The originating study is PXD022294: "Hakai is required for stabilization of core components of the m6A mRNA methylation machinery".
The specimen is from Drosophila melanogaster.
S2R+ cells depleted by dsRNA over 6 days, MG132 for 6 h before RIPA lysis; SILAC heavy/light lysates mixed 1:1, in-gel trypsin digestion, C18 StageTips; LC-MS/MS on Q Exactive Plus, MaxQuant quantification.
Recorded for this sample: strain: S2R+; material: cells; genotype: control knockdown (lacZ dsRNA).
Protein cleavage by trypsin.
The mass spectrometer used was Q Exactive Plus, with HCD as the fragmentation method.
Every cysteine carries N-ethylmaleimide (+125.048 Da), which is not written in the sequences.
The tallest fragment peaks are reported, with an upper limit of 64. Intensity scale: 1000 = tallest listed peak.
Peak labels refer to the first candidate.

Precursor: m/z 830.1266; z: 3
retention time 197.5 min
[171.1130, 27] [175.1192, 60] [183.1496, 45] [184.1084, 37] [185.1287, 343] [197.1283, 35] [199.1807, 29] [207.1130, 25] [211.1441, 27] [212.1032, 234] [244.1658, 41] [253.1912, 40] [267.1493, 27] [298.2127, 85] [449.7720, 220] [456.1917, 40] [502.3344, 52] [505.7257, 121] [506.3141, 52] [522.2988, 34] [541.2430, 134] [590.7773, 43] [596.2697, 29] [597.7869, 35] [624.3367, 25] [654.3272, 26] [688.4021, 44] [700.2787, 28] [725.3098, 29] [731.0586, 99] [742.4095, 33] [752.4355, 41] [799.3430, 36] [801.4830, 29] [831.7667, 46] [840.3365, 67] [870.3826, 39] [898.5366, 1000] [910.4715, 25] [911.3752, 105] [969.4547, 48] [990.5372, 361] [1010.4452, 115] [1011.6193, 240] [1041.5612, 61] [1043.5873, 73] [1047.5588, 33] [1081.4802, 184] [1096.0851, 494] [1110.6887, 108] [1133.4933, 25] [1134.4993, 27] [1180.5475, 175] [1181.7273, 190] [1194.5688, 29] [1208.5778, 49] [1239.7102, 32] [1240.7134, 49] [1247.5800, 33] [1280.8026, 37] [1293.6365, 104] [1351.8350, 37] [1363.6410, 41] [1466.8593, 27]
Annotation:
502.3344,y4
688.4021,y6 +AD
801.4830,y7 +L
898.5366,y8 +P
449.7720,y8(2+)
1011.6193,y9 +I
506.3141,y9(2+)
1110.6887,y10 +V
1181.7273,y11 +A
1280.8026,y12 +V
1351.8350,y13 +A
1466.8593,y14 +D
990.5372,y19(2+)
1047.5588,y20(2+) +N
1096.0851,y21(2+) +P
731.0586,y21(3+)
185.1287,b2 +AL
298.2127,b3 +I
1208.5778,b12
171.1130,AV internal
183.1496,IP-CO internal
184.1084,PN-CO internal
211.1441,IP internal
212.1032,PN internal
596.2697,PNPSAE internal
624.3367,PLADNL internal
Proposed peptides:
1. ALIPNPSAEEDAVAVIPLADNLKK: secure, 99%
Elemental formula: C111H186N28O36
Calculated monoisotopic mass: 2487.3585 Da
Cleavages seen: 14 of 23
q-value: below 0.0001
Protein match: Blanks (blanks, Q9VRL8)
Species: Drosophila melanogaster
Residues whose order the peaks leave open: A1-L2, P6-E10, A19-D20, N21-K24